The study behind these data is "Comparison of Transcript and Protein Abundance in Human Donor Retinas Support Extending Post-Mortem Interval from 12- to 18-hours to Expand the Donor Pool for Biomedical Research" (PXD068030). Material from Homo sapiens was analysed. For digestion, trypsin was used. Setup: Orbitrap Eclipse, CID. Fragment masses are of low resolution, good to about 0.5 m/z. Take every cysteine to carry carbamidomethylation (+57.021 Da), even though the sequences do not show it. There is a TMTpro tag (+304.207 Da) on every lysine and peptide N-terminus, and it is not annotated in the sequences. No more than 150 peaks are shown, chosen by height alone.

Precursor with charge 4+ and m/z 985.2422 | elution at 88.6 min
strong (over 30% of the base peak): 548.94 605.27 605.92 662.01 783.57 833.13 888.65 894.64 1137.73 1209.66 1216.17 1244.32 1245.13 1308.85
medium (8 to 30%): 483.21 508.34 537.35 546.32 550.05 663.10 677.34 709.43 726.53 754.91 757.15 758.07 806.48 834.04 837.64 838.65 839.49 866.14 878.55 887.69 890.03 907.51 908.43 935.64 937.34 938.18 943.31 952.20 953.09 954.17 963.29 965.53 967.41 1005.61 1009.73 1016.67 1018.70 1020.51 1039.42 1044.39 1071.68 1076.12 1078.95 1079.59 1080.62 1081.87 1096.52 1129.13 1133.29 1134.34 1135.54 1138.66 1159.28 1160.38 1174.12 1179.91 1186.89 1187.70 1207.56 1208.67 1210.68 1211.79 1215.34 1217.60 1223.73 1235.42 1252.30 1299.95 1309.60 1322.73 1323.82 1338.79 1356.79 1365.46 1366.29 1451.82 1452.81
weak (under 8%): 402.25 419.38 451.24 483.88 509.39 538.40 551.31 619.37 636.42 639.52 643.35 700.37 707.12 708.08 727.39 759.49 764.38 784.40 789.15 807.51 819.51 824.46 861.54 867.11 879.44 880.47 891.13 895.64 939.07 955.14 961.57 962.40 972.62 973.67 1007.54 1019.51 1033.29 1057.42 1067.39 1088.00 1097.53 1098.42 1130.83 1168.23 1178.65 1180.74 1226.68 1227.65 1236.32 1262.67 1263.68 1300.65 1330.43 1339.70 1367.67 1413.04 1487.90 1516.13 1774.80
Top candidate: QIYQQMLLEGGVNQEDGPDQQQNLTEQFLNR
Assignment confidence: 99%
PTMs: only the fixed ones | Molecular formula: C162[13C]7H266N46[15N]2O58S | Intensity explained: 41% | Bonds covered: 21 of 30 | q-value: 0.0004 | Protein match: WD repeat-containing protein 47 (WDR47, O94967) | Position in protein: 448-478 | Organism: Homo sapiens | Residues the ladder does not order: Q1-I2, P18-Q21, Q22-N23, Q27-F28, L29-R31
Ion assignments: 402.25 [y3], 546.32 [b2], 548.94 [b6++ or y4], 662.01 [b8++], 677.34 [y5], 709.43 [b3], 783.57 [b11++], 806.48 [y6], 807.51 [y6 13C], 819.51 [b4-H2O], 833.13 [b12++], 837.64 [b4], 866.14 [y14++], 894.64 [y15++], 907.51 [y7], 908.43 [y7 13C], 952.20 [y16++], 965.53 [b5], 1009.73 [b15-H2O++], 1016.67 [y17++], 1018.70 [b15++], 1020.51 [y8], 1076.12 [b16++], 1079.59 [b6-NH3], 1080.62 [y18++], 1096.52 [b6], 1097.53 [b6 13C], 1137.73 [y19++], 1209.66 [b7], 1244.32 [y22++], 1262.67 [y10], 1263.68 [y10 13C], 1308.85 [y23++], 1322.73 [b8], 1323.82 [b8 13C], 1338.79 [b21++], 1365.46 [y24++], 1451.82 [b9], 1452.81 [b9 13C]